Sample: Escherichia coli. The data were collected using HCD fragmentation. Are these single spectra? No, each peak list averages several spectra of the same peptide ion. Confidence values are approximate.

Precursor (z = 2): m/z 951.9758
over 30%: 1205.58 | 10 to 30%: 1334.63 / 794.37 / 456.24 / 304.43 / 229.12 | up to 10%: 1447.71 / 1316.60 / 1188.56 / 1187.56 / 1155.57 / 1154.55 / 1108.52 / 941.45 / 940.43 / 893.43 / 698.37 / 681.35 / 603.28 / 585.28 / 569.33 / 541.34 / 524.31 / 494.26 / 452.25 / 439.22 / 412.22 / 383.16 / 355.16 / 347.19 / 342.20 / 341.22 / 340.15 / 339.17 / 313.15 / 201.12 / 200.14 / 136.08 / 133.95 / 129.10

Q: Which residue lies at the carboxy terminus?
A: Lysine, K.

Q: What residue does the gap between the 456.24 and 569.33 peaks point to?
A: Taking the difference yields 113.09, in agreement with leucine or isoleucine (L/I), residue mass 113.08.

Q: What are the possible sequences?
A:
1) VELNLEPSQVGNEFAEK 99%

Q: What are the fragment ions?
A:
- 129.10: y1-H2O
- 201.12: a2
- 229.12: b2
- 313.15: int(PSQ)
- 341.22: int(LNL)
- 342.20: b3
- 347.19: y3
- 412.22: int(PSQV)
- 439.22: b4-NH3
- 456.24: b4
- 494.26: y4
- 541.34: a5
- 569.33: b5
- 681.35: b6-NH3
- 698.37: b6
- 794.37: y7
- 893.43: y8
- 1108.52: y10
- 1187.56: y11-H2O
- 1188.56: y11-NH3
- 1205.58: y11
- 1316.60: y12-H2O
- 1334.63: y12
- 1447.71: y13

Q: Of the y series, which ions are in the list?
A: y3, y4, y7, y8, y10, y11, y12 and y13.

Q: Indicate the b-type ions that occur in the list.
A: b2, b3, b4, b5 and b6.

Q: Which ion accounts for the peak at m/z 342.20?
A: For m/z 342.20, the assignment is b3: the first 3 residues (VEL), charge 1+.

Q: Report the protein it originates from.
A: NAD-dependent protein deacylase (cobB, P75960), residues 237 to 253.